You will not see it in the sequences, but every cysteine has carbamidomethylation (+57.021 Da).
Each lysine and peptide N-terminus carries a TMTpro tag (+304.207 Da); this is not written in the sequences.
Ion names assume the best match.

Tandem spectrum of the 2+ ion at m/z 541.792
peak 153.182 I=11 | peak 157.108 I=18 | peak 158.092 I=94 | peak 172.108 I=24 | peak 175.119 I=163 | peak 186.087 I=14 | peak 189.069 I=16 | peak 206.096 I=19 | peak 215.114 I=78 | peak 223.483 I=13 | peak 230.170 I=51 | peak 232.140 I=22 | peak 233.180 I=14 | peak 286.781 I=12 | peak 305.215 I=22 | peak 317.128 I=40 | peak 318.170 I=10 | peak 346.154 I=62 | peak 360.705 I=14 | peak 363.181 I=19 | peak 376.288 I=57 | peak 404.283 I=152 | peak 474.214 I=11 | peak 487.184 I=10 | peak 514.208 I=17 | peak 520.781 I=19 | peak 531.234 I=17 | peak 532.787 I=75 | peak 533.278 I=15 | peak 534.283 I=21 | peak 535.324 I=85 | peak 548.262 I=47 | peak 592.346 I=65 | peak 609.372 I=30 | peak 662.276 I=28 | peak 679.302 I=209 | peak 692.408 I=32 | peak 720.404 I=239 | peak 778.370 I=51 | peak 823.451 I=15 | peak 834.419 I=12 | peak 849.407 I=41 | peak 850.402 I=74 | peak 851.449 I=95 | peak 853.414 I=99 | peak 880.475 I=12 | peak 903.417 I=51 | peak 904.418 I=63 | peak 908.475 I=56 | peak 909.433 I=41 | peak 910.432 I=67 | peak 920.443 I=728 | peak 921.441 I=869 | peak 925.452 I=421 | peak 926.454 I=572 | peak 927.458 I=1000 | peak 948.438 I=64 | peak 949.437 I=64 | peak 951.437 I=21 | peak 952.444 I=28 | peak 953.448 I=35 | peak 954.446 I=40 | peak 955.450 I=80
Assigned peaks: 157.108 y1-18, 158.092 y1-17, 175.119 y1, 215.114 y2-17, 232.140 y2, 305.215 whole tag, 317.128 int(MGQ), 346.154 y3-17, 363.181 y3, 376.288 a1, 404.283 b1, 474.214 y4-17, 531.234 y5-17, 532.787 precursor-18^2+, 533.278 precursor-17^2+, 535.324 b2, 548.262 y5, 592.346 b3, 662.276 y6-17, 679.302 y6, 692.408 a4, 720.404 b4, 823.451 a5, 834.419 b5-17, 851.449 b5, 880.475 a6, 908.475 b6
Peptide call: VMGQMGR [high]
Chemical formula: C38[13C]7H80N12[15N]2O12S2 | Explained intensity: 27% | From protein: Glypican-5 (Gpc5, Q8CAL5) | Stretches of unproven order: none

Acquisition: Sample: Mus musculus. Proteins were cut into peptides with trypsin. Ion dissociation was performed by HCD.